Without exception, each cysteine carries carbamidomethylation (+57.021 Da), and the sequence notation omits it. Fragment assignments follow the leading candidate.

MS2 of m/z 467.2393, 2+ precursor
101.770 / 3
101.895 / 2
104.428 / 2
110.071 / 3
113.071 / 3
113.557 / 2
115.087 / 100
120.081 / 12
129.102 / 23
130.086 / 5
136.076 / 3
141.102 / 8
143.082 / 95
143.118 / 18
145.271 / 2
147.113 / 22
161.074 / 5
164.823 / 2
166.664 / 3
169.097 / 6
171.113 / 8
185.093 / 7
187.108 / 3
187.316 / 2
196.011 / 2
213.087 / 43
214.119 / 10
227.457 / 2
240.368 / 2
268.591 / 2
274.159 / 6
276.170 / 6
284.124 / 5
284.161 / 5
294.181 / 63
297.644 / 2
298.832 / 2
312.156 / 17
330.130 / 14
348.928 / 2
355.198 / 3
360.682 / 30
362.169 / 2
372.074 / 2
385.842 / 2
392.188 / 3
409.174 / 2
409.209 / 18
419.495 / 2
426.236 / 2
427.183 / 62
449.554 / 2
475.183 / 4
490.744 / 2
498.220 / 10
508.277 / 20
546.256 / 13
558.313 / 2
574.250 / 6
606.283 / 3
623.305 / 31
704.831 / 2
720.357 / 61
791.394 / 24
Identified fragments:
147.113	y1
294.181	y2
409.209	y3
508.277	y4
623.305	y5
312.156	y5²⁺
720.357	y6
360.682	y6²⁺
791.394	y7
143.082	b1
214.119	b2
129.102	y1-H2O
130.086	y1-NH3
276.170	y2-H2O
606.283	y5-NH3
115.087	a1
141.102	internal AP-CO
169.097	internal AP
185.093	internal PD-CO
213.087	internal PD
284.124	internal APD
330.130	internal DVD
362.169	internal VDF
427.183	internal PDVD
574.250	internal PDVDF
120.081	Imm-F
Assignment: [Carbamyl]-VAPDVDFK
Reliability: 0.99
PTMs: carbamylation on the N-terminus; Calculated monoisotopic mass: 932.4603 Da; Bonds covered: 7 of 7; Species: Homo sapiens; Order taken from the database: none

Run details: The specimen is from Homo sapiens. The sample: clinical group: histologically normal; time: adult; material: kidney; extract: basic reversed-phase peptide fractionation; method: basic reversed-phase fractionation, LTQ Orbitrap Velos; fraction: 19. The protease used was trypsin. Precursors were fragmented using HCD.